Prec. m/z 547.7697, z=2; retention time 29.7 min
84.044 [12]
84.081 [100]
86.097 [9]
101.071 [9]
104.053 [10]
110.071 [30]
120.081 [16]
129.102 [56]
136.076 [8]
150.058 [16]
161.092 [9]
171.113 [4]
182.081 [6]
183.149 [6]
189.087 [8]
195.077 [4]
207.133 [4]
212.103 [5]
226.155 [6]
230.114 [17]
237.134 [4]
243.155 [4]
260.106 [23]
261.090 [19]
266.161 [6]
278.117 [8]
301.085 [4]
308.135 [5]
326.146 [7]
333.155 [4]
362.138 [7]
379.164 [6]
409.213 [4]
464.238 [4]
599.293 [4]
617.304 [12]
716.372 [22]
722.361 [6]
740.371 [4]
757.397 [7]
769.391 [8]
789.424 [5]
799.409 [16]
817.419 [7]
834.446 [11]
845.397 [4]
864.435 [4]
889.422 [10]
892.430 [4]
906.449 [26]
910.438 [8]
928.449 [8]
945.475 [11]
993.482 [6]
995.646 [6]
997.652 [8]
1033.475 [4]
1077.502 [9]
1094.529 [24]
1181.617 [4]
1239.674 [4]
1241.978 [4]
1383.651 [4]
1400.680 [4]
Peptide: TSHKYVTQM, 0.99
Molecular formula: C47H75N13O15S
Error: +2.0 ppm
Cleavages seen: 7 of 8
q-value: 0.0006
Protein match: Muscleblind-like protein 1 (MBNL1, Q9NR56)
Protein positions: 380-388
Neutral mass: 1093.525 Da
Fragment assignments:
150.058,y1
278.117,y2
379.164,y3
769.391,y6
906.449,y7
993.482,y8
189.087,b2
326.146,b3
617.304,b5
716.372,b6
817.419,b7
409.213,b7^2+
945.475,b8
260.106,y2-H2O
261.090,y2-NH3
362.138,y3-NH3
889.422,y7-NH3
308.135,b3-H2O
599.293,b5-H2O
799.409,b7-H2O
928.449,b8-NH3
464.238,b8-H2O^2+
161.092,a2
789.424,a7
1094.529,precursor
84.044,Imm-Q-NH3
84.081,Imm-K-NH3
101.071,Imm-Q
104.053,Imm-M
110.071,Imm-H
136.076,Imm-Y

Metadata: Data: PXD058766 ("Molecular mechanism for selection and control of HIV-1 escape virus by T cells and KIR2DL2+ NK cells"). Species in the dataset: Homo sapiens and Human immunodeficiency virus 1. Sample details: strain: CD4.221-C*12:02; material: B lymphoblastoid cells; treatment: HIV-1 NL4-3 PolV472A infection; genotype: virus Pol V472A mutant; time: 3 days post infection; extract: HLA class I peptides (W6/32 immunoprecipitation); fraction: odd fraction pool. Take into account that no protease digestion was applied to these peptides. MS used: Q Exactive HF.